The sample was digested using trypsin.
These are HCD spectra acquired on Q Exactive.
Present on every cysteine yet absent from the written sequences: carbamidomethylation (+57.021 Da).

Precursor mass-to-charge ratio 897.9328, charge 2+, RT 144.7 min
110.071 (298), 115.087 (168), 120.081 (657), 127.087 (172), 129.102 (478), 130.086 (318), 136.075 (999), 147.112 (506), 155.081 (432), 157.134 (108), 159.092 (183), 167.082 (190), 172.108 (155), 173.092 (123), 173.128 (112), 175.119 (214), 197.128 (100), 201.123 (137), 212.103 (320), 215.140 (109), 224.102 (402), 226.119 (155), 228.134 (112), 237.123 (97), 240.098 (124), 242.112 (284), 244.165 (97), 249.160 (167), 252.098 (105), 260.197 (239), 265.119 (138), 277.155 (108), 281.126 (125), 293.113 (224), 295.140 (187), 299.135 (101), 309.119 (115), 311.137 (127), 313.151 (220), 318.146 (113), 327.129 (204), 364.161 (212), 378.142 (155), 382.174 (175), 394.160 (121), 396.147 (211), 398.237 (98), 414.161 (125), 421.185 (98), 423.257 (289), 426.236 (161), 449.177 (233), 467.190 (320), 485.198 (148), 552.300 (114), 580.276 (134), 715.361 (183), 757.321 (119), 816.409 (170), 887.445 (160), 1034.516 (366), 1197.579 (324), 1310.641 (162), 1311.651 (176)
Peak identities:
147.112	y1 +K
260.197	y2 +L
423.257	y3 +Y
552.300	y4 +E
715.361	y5 +Y
816.409	y6 +T
887.445	y7 +A
1034.516	y8 +F
1197.579	y9 +Y
327.129	b4
414.161	b5 +S
485.198	b6 +A
129.102	y1-H2O
130.086	y1-NH3
252.098	b3-H2O
309.119	b4-H2O
396.147	b5-H2O
467.190	b6-H2O
580.276	b7-H2O
242.112	a3
299.135	a4
127.087	internal-GP-CO
155.081	internal-GP
173.092	internal-AT
212.103	internal-GPG
237.123	internal-TY-CO
249.160	internal-LY-CO
265.119	internal-TY
277.155	internal-LY
293.113	internal-YE
311.137	internal-YF
313.151	internal-PGSA
382.174	internal-YFA
394.160	internal-TYE
426.236	internal-PGSAL
120.081	immonium F
136.075	immonium Y
Match: DGPGSALYFATYEYLK - 0.99
Modified residues: none | Chemical formula: C85H119N17O26 | Calculated monoisotopic mass: 1793.8512 Da | Error: -0.1 ppm | Matched intensity: 68% | Cleavages seen: 12 of 15 | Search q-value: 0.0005 | Observed mass: 1793.851 Da | Stretches of unproven order: D1-G4